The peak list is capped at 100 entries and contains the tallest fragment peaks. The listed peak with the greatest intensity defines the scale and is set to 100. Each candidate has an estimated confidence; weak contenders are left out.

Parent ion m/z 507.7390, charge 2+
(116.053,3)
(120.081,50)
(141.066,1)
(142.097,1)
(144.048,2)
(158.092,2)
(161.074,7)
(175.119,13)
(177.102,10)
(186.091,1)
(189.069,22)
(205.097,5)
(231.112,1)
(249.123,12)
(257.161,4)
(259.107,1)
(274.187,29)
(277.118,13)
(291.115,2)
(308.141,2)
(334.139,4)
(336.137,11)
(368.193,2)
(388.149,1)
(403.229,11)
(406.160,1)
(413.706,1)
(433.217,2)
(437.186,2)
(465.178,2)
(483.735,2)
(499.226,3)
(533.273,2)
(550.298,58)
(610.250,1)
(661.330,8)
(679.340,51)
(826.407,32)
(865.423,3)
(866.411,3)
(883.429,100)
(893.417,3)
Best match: MGFEFEVR - confident, 99%
PTMs: none
Chemical formula: C46H67N11O13S
Mass error: -0.6 ppm
Backbone bonds with an ion: 7 of 7
Protein: WD repeat and FYVE domain-containing protein 2 (WDFY2, Q96P53)
Position in protein: 335-342
Species: Homo sapiens
Neutral mass: 1013.463 Da
Ion assignments:
y1	175.119
y2	274.187
y3	403.229
y4	550.298
y5	679.340
y6	826.407
y6++	413.706
y7	883.429
b2	189.069
b3	336.137
b4	465.178
y1-NH3	158.092
y2-NH3	257.161
y4-NH3	533.273
y5-H2O	661.330
y7-H2O	865.423
y7-NH3	866.411
y7-H2O++	433.217
a2	161.074
a3	308.141
a4	437.186
p-NH3++	499.226
int(GF-CO)	177.102
int(GF)	205.097
int(FE-CO)	249.123
int(FE-H2O)	259.107
int(FE)	277.118
int(GFE)	334.139
int(EFE-H2O)	388.149
int(EFE)	406.160
immonium F	120.081

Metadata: The origin of the sample is Homo sapiens. Fragmentation was carried out by HCD.